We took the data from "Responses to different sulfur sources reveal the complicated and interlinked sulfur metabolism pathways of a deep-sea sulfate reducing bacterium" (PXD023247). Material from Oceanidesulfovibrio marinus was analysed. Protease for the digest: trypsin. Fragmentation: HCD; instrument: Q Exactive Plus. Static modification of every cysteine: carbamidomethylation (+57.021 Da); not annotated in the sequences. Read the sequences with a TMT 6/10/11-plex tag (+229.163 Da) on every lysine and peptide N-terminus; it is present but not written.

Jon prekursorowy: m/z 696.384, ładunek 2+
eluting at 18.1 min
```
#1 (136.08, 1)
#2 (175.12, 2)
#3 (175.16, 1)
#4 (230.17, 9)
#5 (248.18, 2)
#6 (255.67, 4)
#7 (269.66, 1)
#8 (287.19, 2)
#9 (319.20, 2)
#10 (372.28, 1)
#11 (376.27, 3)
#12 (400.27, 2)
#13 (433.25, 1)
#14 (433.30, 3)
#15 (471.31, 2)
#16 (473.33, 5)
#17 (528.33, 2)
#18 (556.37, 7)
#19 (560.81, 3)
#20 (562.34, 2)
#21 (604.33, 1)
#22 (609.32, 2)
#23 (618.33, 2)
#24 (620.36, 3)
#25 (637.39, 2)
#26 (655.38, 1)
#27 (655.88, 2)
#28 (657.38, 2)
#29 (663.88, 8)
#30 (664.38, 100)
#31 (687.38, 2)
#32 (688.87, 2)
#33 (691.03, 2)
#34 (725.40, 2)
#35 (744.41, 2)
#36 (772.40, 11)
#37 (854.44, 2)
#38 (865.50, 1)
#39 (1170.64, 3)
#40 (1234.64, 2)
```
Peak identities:
376.27 → y1+
473.33 → y2+
620.36 → y3+
287.19 → b1+
400.27 → b2+
528.33 → b3+
657.38 → b4+
772.40 → b5+
556.37 → y3-CH4SO+
372.28 → a2+
744.41 → a5+
664.38 → p-CH4SO++
687.38 → p-H2O++
230.17 → tag ion
Candidates: {"GLQEDM[Oxidation]PK": "99%"}
Modifications: oxidation on M6
Elemental formula: C54[13C]8H104N12[15N]2O19S
Monoisotopic mass: 1390.7532 Da
Bonds covered: 7 of 7
Taxon: Oceanidesulfovibrio marinus
Neutral mass: 1390.753 Da